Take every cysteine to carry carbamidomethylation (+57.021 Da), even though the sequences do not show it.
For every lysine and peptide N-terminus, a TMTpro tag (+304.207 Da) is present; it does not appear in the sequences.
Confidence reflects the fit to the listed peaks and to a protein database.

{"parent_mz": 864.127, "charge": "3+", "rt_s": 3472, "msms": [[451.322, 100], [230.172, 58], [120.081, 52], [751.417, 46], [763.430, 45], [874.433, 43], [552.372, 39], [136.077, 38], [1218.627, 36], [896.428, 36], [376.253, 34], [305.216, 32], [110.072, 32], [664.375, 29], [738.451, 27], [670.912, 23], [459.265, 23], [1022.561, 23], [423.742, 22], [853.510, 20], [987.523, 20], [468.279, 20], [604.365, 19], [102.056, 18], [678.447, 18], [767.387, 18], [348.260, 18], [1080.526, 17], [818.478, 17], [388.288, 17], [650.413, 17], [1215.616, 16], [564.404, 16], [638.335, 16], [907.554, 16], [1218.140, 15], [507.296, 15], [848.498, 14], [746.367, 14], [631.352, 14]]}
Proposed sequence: AMMEEIAGFEDRLDNLK (confidence 0.99)
Chemical formula: C100[13C]14H186N24[15N]4O35S2; Matched intensity: 36%; Bond coverage: 9 of 16; Taxon: Mus musculus; Observed mass: 2589.359 Da; Residues whose order the peaks leave open: I6-A7, G8-D14
Fragment assignments: 451.32 y1, 564.40 y2, 678.45 y3, 376.25 b1, 507.30 b2, 638.34 b3, 767.39 b4, 896.43 b5, 1080.53 b7, 348.26 a1, 102.06 imm. E, 120.08 imm. F, 305.22 intact tag

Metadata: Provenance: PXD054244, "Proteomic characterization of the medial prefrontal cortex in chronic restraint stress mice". Sample from Mus musculus. Experimental condition: material: medial prefrontal cortex. Protein digestion was performed with trypsin. Acquisition was done on Orbitrap Fusion Lumos.